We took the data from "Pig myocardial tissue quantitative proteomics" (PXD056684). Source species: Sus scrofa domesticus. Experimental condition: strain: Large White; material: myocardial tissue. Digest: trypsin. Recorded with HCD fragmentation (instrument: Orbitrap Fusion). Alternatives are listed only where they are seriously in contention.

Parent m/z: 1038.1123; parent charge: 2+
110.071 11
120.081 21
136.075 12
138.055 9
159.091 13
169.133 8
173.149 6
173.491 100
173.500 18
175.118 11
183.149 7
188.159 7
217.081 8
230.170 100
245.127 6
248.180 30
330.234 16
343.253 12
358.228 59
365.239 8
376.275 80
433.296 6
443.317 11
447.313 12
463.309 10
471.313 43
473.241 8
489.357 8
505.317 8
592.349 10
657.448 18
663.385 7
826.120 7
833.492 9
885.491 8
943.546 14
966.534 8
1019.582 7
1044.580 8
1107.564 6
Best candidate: (+229.16)-QLPFIDISVAVATDK(+229.16) (confidence 99%)
PTMs: a TMT 6/10/11-plex tag on the N-terminus and a TMT 6/10/11-plex tag on K15 | Formula: C90[13C]8H161N19[15N]2O27 | Calculated monoisotopic mass: 2074.2080 Da | Error: +1.0 ppm | Explained intensity: 50% | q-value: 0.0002 | Observed mass: 2074.210 Da
Fragment matches: 120.081 is Imm-F; 230.170 is cleaved tag; 330.234 is a1+; 358.228 is b1+; 376.275 is y1+; 443.317 is a2+; 471.313 is b2+; 473.241 is int. PFID; 592.349 is y3+; 663.385 is y4+; 833.492 is y6+; 943.546 is b6+